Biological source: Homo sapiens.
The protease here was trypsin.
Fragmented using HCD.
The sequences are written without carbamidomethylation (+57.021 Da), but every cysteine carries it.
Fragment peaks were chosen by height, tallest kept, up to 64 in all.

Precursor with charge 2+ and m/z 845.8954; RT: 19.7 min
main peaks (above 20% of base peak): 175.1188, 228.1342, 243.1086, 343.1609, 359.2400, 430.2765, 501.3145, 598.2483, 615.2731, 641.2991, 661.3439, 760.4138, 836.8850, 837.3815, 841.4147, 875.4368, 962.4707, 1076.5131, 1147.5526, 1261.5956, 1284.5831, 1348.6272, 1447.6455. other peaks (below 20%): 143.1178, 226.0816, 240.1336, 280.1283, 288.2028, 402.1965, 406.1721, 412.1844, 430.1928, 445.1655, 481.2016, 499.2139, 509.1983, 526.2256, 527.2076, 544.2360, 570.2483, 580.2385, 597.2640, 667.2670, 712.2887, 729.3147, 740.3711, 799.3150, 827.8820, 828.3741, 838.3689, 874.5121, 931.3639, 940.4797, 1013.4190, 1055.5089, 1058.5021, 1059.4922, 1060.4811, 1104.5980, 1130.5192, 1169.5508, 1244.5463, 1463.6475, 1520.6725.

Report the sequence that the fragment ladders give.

For the precursor at m/z 845.8954 in charge state 2+, the neutral mass is 1689.776 Da.

y ladder from the C-terminus, baseline water + proton = 19.018:
y1 175.1188: +156.1010 = R
y2 288.2028: +113.0840 = L/I
y3 359.2400: +71.0372 = A
y4 430.2765: +71.0365 = A
y5 501.3145: +71.0380 = A
y6 661.3439: +160.0294 = C(+57.02)
y7 760.4138: +99.0699 = V
y8 875.4368: +115.0230 = D
y9 962.4707: +87.0339 = S
y10 1076.5131: +114.0424 = N
y11 1147.5526: +71.0395 = A
y12 1261.5956: +114.0430 = N
y13 1348.6272: +87.0316 = S
y14 1463.6475: +115.0203 = D
y15 1520.6725: +57.0250 = G
Gap from the last y ion to MH+: 170.11 = a gap, perhaps A + V, or G + L/I

b series read N-terminus first; origin at a proton (1.007):
b2 228.1342: +227.1269 = a gap, perhaps A + R, or L/I + N, or Q + V
b3 343.1609: +115.0267 = D
b4 430.1928: +87.0319 = S
b5 544.2360: +114.0432 = N
b6 615.2731: +71.0371 = A
b7 729.3147: +114.0416 = N

The steps fix <170.11>GDSNANSDVCAAALR, where a mass stands for residues that they leave open. Mass does not tell L from I, so L stands for either.

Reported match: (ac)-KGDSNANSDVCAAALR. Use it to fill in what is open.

- (ac)-K: calculated 170.106, observed 170.11
The whole peptide comes to 1689.774 Da, against 1689.776 measured.

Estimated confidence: very strong, 99%
Annotation: y10 1076.5131; y9 962.4707; y6 661.3439; y11 1147.5526; prec-NH3(2+) 837.3815; b3 343.1609; y7 760.4138; y8 875.4368; y3 359.2400; y12 1261.5956; b6-NH3 598.2483; y4 430.2765; prec-H2O(2+) 836.8850; b6 615.2731; y5 501.3145; b2 228.1342; y1 175.1188; y13 1348.6272; b4 430.1928; b5-NH3 527.2076; b5 544.2360; y10-NH3 1059.4922; y2 288.2028; y15 1520.6725; y14 1463.6475; b7 729.3147; b7-NH3 712.2887; b4-H2O 412.1844; a1 143.1178; b5-H2O 526.2256; b6-H2O 597.2640; a4 402.1965; y11-NH3 1130.5192; b10-NH3 1013.4190; y10-H2O 1058.5021; b8-NH3 799.3150